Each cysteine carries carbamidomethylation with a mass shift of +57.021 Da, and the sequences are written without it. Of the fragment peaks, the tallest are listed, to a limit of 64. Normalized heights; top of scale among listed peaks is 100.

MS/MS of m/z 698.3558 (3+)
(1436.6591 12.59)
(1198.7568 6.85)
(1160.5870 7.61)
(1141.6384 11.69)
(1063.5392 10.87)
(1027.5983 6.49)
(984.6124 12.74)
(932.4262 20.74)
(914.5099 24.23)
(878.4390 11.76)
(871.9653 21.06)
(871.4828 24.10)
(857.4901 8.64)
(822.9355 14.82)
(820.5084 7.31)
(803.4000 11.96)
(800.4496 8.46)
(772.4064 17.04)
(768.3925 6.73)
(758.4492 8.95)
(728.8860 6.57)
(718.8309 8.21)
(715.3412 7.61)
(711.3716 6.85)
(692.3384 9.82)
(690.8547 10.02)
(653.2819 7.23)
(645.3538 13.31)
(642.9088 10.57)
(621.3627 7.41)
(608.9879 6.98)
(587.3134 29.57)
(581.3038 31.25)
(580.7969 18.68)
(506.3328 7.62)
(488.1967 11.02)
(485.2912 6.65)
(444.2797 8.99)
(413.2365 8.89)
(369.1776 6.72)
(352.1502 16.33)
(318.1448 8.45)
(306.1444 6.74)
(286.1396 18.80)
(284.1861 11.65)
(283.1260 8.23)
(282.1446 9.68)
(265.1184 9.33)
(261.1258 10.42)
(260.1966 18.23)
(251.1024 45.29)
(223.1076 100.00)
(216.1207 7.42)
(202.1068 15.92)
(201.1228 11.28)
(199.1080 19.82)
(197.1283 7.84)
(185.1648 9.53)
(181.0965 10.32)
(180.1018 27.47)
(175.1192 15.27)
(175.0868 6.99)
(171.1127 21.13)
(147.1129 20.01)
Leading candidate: SYTPTSSDINLGHVDFVIK, almost certain, 99%
Modified residues: none
Theoretical neutral mass: 2092.0477 Da
Mass error: -1.0 ppm
Bonds covered: 13 of 18
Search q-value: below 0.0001
Protein match: NADH-cytochrome b5 reductase (Esi_0179_0058, D7FNE6)
Protein positions: 90-108
Protein's organism: Ectocarpus siliculosus
Stretches of unproven order: S1-Y2, S7-I9, H13-V14, F16-V17
Fragment matches: 147.11 y1 | 223.11 a2 | 251.10 b2 | 260.20 y2 | 286.14 int PTS | 352.15 b3 | 488.20 int PTSSD | 506.33 y4 | 621.36 y5 | 728.89 y13 2+ | 772.41 y14 2+ | 822.94 y15 2+ | 857.49 y7 | 914.51 y8 | 1027.60 y9 | 1141.64 y10

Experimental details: Source organism: Ectocarpus siliculosus. Sample details: strain: Ec32; material: histones from isolated nuclei; extract: acid-extracted histones, SDS-PAGE gel band, protease digest. Peptides were generated by digestion with trypsin. MS2 spectra: HCD, acquired on Q Exactive HF-X.